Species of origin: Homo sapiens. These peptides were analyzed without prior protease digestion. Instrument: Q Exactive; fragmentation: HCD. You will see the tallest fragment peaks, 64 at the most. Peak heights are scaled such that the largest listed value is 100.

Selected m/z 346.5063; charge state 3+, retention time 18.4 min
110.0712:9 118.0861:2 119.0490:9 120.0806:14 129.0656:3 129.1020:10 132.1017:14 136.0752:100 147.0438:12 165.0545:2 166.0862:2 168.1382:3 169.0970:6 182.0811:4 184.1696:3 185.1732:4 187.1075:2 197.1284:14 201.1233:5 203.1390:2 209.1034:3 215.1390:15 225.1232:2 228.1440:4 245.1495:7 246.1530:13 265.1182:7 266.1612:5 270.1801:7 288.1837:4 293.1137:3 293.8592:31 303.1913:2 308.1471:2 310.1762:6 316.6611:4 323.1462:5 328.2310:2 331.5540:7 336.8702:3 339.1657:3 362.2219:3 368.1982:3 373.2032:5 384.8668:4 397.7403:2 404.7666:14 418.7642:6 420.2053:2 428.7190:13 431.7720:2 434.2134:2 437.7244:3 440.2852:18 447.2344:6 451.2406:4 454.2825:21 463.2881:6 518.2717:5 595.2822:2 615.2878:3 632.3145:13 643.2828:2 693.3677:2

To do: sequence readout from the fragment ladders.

The precursor m/z of 346.5063 at charge 3+ translates to a neutral mass of 1036.497 Da.

y ladder, starting at 19.018 for water plus a proton, read from the C-terminus:
y1 182.0811: +163.0633 = Y
y2 310.1762: +128.0951 = K
y3 447.2344: +137.0582 = H
y4 518.2717: +71.0373 = A
y5 632.3145: +114.0428 = N
Remainder from the last y ion to MH+: 405.19 = unidentified residues

That gives [gap 405.19]NAHKY; these steps do not settle the rest.

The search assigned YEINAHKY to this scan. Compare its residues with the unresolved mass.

405.19 = YEI (calculated 405.190)
Calculated mass 1036.498 Da; observed 1036.497 Da.

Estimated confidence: 0.99
Peak labels: y1 +Y (182.0811), y2 +K (310.1762), y3 +H (447.2344), y4 +A (518.2717), y5 +N (632.3145), y5²⁺ (316.6611), y6²⁺ +I (373.2032), y7²⁺ +E (437.7244), b2 +YE (293.1137), b7²⁺ (428.7190), y5-NH3 (615.2878), y5-NH3²⁺ (308.1471), b7-NH3²⁺ (420.2053), a2 (265.1182), internal NAH (323.1462), internal NAHK (451.2406), imm H (110.0712), imm Y (136.0752)